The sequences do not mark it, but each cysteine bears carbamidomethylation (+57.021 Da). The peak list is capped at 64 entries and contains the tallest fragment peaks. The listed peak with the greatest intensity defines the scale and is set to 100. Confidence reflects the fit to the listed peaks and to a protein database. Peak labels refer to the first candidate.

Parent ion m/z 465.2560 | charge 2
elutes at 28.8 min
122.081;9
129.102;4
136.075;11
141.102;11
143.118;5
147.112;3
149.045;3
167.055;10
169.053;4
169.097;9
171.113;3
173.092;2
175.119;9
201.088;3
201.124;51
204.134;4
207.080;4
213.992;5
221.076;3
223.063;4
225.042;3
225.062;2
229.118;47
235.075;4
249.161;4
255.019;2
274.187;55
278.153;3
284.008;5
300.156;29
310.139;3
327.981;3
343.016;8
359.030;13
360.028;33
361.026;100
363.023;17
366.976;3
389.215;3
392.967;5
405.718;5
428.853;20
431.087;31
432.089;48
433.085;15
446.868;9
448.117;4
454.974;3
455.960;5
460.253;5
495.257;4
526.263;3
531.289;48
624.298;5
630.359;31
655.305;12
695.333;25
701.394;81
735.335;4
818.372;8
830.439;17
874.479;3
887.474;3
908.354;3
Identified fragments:
175.119	y1 +R
274.187	y2 +V
389.215	y3 +D
460.253	y4 +A
531.289	y5 +A
630.359	y6 +V
701.394	y7 +A
830.439	y8 +E
229.118	b2 +VE
300.156	b3 +A
201.124	a2
143.118	internal AV-CO
171.113	internal AV
173.092	internal EA-CO
201.088	internal EA
Best candidate: VEAVAADVR
Estimated probability: 0.99
Chemical formula: C39H68N12O14
Cleavages seen: 8 of 8
Source protein: E3 ubiquitin-protein ligase TRIM45 (TRIM45, Q9H8W5)
Organism: Homo sapiens

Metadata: In terms of species, the sample is from Homo sapiens. Protein digestion was performed with trypsin. Fragmentation = HCD.